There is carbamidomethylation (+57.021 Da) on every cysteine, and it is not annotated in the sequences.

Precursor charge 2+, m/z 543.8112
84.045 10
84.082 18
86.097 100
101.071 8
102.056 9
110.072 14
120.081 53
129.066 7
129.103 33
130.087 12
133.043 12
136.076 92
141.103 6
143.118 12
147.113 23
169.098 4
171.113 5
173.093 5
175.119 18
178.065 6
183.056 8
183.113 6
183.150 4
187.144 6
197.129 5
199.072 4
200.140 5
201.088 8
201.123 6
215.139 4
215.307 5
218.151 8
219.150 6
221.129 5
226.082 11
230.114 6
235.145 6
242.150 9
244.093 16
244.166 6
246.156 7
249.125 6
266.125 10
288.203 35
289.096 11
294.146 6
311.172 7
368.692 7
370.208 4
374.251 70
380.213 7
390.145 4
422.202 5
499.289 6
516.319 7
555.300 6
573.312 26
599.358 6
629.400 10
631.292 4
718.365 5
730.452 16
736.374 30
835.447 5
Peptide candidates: {"ENITLQQIK": "secure"}
Modifications: none
Chemical formula: C47H83N13O16
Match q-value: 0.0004
Observed mass: 1085.608 Da
Explained peaks:
84.045 10 E-H2O immonium
84.082 18 K-NH3 immonium
86.097 100 L/I immonium
101.071 8 Q immonium
102.056 9 a1
110.072 14 ?
120.081 53 ?
129.066 7 ?
129.103 33 y1-H2O
130.087 12 y1-NH3
133.043 12 ?
136.076 92 ?
141.103 6 ?
143.118 12 ?
147.113 23 y1
169.098 4 ?
171.113 5 ?
173.093 5 ?
175.119 18 ?
178.065 6 ?
183.056 8 ?
183.113 6 ?
183.150 4 ?
187.144 6 ?
197.129 5 ?
199.072 4 ?
200.140 5 ?
201.088 8 ?
201.123 6 ?
215.139 4 ?
215.307 5 ?
218.151 8 ?
219.150 6 ?
221.129 5 ?
226.082 11 b2-H2O
230.114 6 ?
235.145 6 ?
242.150 9 ?
244.093 16 b2
244.166 6 ?
246.156 7 ?
249.125 6 ?
266.125 10 ?
288.203 35 ?
289.096 11 ?
294.146 6 ?
311.172 7 ?
368.692 7 ?
370.208 4 internal LQQ
374.251 70 ?
380.213 7 ?
390.145 4 ?
422.202 5 ?
499.289 6 y4-NH3
516.319 7 y4
555.300 6 ?
573.312 26 ?
599.358 6 ?
629.400 10 y5
631.292 4 ?
718.365 5 ?
730.452 16 y6
736.374 30 ?
835.447 5 ?

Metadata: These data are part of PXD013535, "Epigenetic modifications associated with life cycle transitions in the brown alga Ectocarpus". The analysed material came from Ectocarpus siliculosus. The sample: strain: Ec32; material: histones from isolated nuclei; extract: acid-extracted histones, SDS-PAGE gel band, protease digest. The protease here was trypsin. Peptides were fragmented with HCD and the spectra were recorded on Q Exactive HF-X.